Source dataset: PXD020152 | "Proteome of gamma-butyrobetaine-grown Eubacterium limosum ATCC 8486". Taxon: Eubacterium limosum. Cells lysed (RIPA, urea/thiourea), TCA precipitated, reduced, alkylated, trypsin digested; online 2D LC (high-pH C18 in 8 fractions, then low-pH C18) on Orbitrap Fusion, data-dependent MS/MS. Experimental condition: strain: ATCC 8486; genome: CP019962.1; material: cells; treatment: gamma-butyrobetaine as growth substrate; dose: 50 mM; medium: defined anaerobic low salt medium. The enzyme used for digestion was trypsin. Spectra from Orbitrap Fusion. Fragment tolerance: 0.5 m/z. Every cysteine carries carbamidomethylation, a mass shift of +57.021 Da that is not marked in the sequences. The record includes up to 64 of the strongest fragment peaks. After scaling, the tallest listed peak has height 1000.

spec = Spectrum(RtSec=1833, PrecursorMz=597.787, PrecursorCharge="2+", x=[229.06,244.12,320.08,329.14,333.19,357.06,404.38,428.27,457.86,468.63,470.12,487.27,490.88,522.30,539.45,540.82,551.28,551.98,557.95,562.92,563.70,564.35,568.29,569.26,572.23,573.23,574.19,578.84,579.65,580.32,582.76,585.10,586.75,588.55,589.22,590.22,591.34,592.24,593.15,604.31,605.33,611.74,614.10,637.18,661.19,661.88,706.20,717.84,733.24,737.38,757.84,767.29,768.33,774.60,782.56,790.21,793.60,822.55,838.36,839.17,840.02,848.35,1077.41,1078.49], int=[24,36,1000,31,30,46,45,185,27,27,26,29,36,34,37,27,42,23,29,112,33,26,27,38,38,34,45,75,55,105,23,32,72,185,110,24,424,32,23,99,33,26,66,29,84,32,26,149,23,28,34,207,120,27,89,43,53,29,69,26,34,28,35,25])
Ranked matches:
  GGEIAYDNGSLV, 0.99
Modifications: none; Chemical formula: C51H79N13O20; Bond coverage: 6 of 11; Observed mass: 1193.559 Da
Assigned peaks:
b3+	244.12
a4+	329.14
b5+	428.27
precursor-H2O++	588.55
b6+	591.34
b6+ isotope	592.24
y6+	604.31
y6+ isotope	605.33
b7+	706.20
y7+	767.29
y7+ isotope	768.33
y8+	838.36
y8+ isotope	839.17
b11+	1077.41
b11+ isotope	1078.49